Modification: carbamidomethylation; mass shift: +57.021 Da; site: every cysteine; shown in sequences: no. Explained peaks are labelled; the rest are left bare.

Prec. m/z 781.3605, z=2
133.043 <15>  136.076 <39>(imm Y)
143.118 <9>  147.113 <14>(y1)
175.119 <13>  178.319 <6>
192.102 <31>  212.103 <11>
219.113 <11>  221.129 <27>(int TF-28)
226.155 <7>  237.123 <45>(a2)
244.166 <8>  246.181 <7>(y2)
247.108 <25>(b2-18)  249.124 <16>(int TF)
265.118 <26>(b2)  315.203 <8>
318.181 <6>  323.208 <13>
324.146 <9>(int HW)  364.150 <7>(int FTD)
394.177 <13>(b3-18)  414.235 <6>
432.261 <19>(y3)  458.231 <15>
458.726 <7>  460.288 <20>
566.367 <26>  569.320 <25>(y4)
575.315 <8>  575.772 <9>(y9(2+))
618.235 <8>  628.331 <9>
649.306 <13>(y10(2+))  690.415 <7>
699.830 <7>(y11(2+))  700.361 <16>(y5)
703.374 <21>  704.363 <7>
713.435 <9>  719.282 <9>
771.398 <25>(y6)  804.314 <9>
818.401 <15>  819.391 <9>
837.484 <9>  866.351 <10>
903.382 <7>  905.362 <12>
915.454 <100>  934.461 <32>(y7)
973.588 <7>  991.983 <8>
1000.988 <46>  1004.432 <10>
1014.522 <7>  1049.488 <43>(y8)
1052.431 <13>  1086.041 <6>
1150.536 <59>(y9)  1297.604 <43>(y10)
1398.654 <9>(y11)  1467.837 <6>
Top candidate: YTFTDYAMHWVK
Probability correct: 0.99
Mods: none | Bonds covered: 11 of 11 | Neutral mass: 1560.706 Da | Specificity: one end was not made by the enzyme | Residues whose order the peaks leave open: none

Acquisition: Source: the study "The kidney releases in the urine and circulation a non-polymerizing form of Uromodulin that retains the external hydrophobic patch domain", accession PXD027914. Biological source: Homo sapiens. The sample: method: Orbitrap Fusion Lumos, trypsin digest, EThcD. Enzyme used for proteolysis: trypsin. Ions fragmented via HCD.